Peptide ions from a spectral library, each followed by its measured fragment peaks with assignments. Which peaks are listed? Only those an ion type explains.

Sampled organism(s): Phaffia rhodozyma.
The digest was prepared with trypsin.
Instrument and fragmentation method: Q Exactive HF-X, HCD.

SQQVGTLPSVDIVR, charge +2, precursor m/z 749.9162
175.119: I = 15 y1
187.144: I = 8 internal-TL-28
188.103: I = 4 a2
198.087: I = 5 b2-18
199.071: I = 4 b2-17
200.139: I = 14 internal-QV-28
215.139: I = 4 internal-TL
216.098: I = 42 b2
228.134: I = 9 internal-QV
257.161: I = 4 y2-17
327.130: I = 13 b3-17
344.156: I = 52 b3
387.270: I = 13 y3
399.187: I = 3 internal-PSVD
415.229: I = 4 a4
426.198: I = 3 b4-17
443.225: I = 10 b4
502.298: I = 6 y4
583.282: I = 4 b6-18
633.363: I = 9 y12-18^2
696.363: I = 4 b7-18
714.373: I = 4 b7
767.438: I = 3 y7-18
785.451: I = 100 y7
898.533: I = 20 y8
999.580: I = 16 y9
1038.595: I = 6 y10-18
1056.605: I = 84 y10
1137.658: I = 3 y11-18
1155.672: I = 34 y11
1265.714: I = 3 y12-18
1266.702: I = 5 y12-17
1283.729: I = 10 y12
Certainty: 0.99

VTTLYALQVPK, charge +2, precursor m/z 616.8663
129.102: I = 78 y1-18
130.086: I = 8 y1-17
136.076: I = 100 imm Y
147.112: I = 13 y1
173.128: I = 34 a2
183.113: I = 21 b2-18
201.123: I = 30 b2
226.155: I = 9 y2-18
244.165: I = 68 y2
284.160: I = 55 b3-18
313.187: I = 15 internal-ALQ
343.233: I = 19 y3
348.192: I = 6 internal-LYA
397.244: I = 6 b4-18
412.255: I = 9 internal-ALQV
471.291: I = 9 y4
476.252: I = 12 internal-YALQ
584.376: I = 16 y5
655.414: I = 34 y6
818.477: I = 55 y7
931.558: I = 14 y8
1032.608: I = 16 y9
Certainty: 0.99

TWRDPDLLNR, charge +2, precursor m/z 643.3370
112.087: I = 10 imm R-17
158.092: I = 14 y1-17
175.119: I = 71 y1
260.139: I = 70 a2
272.135: I = 16 y2-17
288.134: I = 48 b2
444.236: I = 11 b3
515.330: I = 79 y4
559.262: I = 76 b4
634.332: I = 13 p-18^2
634.821: I = 25 p-17^2
727.409: I = 100 y6
771.342: I = 61 b6
842.436: I = 16 y7
884.427: I = 14 b7
981.508: I = 12 y8-17
997.511: I = 13 b8
1111.550: I = 11 b9
Certainty: 0.99

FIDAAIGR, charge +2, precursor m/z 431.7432
120.081: I = 100 imm F
158.092: I = 3 y1-17
175.119: I = 11 y1
215.113: I = 3 y2-17
232.140: I = 3 y2
233.165: I = 66 a2
258.108: I = 9 internal-DAA
261.159: I = 6 b2
300.155: I = 4 internal-IDA
328.197: I = 3 y3-17
345.224: I = 5 y3
348.188: I = 16 a3
376.186: I = 3 b3
416.261: I = 8 y4
487.299: I = 29 y5
602.325: I = 93 y6
715.411: I = 9 y7
Certainty: 0.99

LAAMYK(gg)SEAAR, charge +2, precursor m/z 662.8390
136.076: I = 21 imm Y
157.134: I = 35 a2
175.119: I = 36 y1
185.128: I = 89 b2
246.156: I = 20 y2
256.165: I = 100 b3
317.192: I = 24 y3
387.206: I = 12 b4
446.236: I = 15 y4
469.738: I = 53 y7^2
533.267: I = 99 y5
535.258: I = 27 y8^2
570.775: I = 25 y9^2
775.404: I = 83 y6
938.469: I = 96 y7
1069.508: I = 55 y8
1140.544: I = 59 y9
1211.579: I = 11 y10
Certainty: 0.99